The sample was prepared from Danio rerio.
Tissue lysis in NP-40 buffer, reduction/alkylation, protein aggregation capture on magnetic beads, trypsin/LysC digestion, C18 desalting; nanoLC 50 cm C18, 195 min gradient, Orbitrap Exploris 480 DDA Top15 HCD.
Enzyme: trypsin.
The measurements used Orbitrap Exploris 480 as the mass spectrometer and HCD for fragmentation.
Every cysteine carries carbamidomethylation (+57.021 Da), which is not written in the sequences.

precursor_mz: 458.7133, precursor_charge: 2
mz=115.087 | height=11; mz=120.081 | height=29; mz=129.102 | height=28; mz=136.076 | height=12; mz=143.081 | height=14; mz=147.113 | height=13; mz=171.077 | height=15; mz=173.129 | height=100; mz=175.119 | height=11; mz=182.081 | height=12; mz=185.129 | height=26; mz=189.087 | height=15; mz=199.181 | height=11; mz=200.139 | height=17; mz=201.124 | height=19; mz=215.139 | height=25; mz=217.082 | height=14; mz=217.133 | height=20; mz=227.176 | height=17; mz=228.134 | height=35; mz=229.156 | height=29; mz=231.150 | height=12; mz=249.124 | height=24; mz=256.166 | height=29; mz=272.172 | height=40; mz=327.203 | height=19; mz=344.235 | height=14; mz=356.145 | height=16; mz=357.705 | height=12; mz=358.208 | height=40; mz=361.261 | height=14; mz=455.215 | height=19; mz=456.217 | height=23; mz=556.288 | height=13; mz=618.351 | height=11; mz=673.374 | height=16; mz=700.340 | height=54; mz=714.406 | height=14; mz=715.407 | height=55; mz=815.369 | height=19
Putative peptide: TDGSSFFR
Conf.: high
Modified residues: none; Calculated mass: 915.4086 Da; Backbone bonds with an ion: 4 of 7; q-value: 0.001; Source protein: Transmembrane protein 254 (tmem254, A0AB32U5S7); Organism: Danio rerio; Precursor neutral mass: 915.412 Da; Order not fixed by the main ion series: G3-S4, S5-F7
Peak identities: y6 700.340, immonium F 120.081, y7 815.369, a2 189.087, b2 217.082, y4 556.288, y1 175.119